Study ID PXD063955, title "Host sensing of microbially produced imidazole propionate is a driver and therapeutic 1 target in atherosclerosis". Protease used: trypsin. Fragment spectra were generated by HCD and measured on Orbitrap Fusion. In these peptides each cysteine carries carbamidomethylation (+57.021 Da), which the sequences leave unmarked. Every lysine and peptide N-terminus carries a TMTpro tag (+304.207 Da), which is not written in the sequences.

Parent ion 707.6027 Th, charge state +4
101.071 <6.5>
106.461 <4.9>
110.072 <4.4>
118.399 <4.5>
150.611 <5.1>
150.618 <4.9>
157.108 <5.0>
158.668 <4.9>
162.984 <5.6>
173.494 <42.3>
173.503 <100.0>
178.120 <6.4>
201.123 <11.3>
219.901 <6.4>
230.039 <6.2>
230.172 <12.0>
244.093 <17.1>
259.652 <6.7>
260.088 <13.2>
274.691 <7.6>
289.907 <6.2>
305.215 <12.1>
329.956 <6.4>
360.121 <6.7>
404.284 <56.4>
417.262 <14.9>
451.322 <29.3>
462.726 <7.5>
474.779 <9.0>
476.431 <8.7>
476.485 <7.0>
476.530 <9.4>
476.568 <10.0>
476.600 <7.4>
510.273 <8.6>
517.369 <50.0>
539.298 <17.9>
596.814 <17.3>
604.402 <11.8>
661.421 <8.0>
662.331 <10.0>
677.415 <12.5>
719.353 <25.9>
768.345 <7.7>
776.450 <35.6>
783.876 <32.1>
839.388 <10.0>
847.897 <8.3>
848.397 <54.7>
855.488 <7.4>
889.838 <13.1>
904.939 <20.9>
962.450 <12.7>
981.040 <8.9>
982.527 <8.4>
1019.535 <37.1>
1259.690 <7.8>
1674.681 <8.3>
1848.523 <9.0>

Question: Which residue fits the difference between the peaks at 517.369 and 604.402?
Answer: gap=87.033; residue=serine (S); residue mass=87.032

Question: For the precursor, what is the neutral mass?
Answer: The calculation (m/z − 1.00728) × 4 returns 2826.382 Da.

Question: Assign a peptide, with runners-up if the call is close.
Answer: {"VISGDQDLEENMDEDRPEK": "firm"}

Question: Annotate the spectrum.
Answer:
404.284  b1
848.397  y11++
517.369  b2
1019.535  b7
776.450  b5
783.876  y10++
451.322  y1
719.353  y9++
904.939  y12++
539.298  y6++
596.814  y7++
244.093  int DQ
417.262  y4++
260.088  int SGD
962.450  y13++
677.415  y3
305.215  cleaved tag
604.402  b3
201.123  int IS
662.331  y8++
839.388  y11-H2O++
474.779  y5++
661.421  b4
101.071  immonium Q

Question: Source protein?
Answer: NudC domain-containing protein 1 (Nudcd1, Q6PIP5), residues 252 to 270.

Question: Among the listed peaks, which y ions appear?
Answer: y1, y3, y4, y5, y6, y7, y8, y9, y10, y11, y12 and y13.

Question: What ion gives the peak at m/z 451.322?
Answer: mz=451.322; ion=y1; description=the last residue (K), charge 1+

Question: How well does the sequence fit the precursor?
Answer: The m/z calculates to 707.6032, so the error is -0.8 ppm.